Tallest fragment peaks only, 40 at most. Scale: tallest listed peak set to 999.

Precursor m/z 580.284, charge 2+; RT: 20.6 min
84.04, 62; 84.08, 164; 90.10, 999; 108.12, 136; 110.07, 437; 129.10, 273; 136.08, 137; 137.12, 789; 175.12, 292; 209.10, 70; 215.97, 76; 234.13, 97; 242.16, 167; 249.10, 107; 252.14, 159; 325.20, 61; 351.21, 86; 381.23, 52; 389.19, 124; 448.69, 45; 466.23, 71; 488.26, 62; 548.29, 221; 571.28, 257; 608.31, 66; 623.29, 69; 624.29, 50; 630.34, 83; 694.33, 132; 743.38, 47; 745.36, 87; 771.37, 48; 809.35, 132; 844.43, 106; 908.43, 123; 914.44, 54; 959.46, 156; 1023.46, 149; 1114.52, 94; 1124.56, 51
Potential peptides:
  K(+8)DVDAAYM(ox)SK(+8) - firm
Mods: a heavy SILAC label on K1, oxidation on M8 and a heavy SILAC label on K10
Share of listed intensity explained: 54%
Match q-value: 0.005
From protein: Keratin, type II cytoskeletal 73 (Krt73, Q6NXH9)
Location: 240-249
Protein's organism: Mus musculus
Precursor neutral mass: 1158.553 Da
Stretches of unproven order: S9-K10
Assignments:
84.04, 62 = ?; 84.08, 164 = ?; 90.10, 999 = ?; 108.12, 136 = ?; 110.07, 437 = ?; 129.10, 273 = ?; 136.08, 137 = Y immonium; 137.12, 789 = y(1)-H2O; 175.12, 292 = ?; 209.10, 70 = ?; 215.97, 76 = ?; 234.13, 97 = b(2)-H2O; 242.16, 167 = y(2); 249.10, 107 = ?; 252.14, 159 = b(2); 325.20, 61 = y(3)-CH4SO; 351.21, 86 = b(3); 381.23, 52 = ?; 389.19, 124 = y(3); 448.69, 45 = ?; 466.23, 71 = b(4); 488.26, 62 = y(4)-CH4SO; 548.29, 221 = parent-CH4SO 2+; 571.28, 257 = parent-H2O 2+; 608.31, 66 = b(6); 623.29, 69 = y(5); 624.29, 50 = ?; 630.34, 83 = y(6)-CH4SO; 694.33, 132 = y(6); 743.38, 47 = a(7); 745.36, 87 = y(7)-CH4SO; 771.37, 48 = b(7); 809.35, 132 = y(7); 844.43, 106 = y(8)-CH4SO; 908.43, 123 = y(8); 914.44, 54 = ?; 959.46, 156 = y(9)-CH4SO; 1023.46, 149 = y(9); 1114.52, 94 = ?; 1124.56, 51 = ?

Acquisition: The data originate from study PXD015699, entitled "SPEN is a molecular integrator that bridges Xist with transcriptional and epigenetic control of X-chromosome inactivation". Origin (species): Mus musculus. Conditions of this sample: material: nuclear extract; extract: GFP-trap immunoprecipitate. Cleavage enzyme: trypsin. Data were collected with HCD fragmentation on Q Exactive HF-X.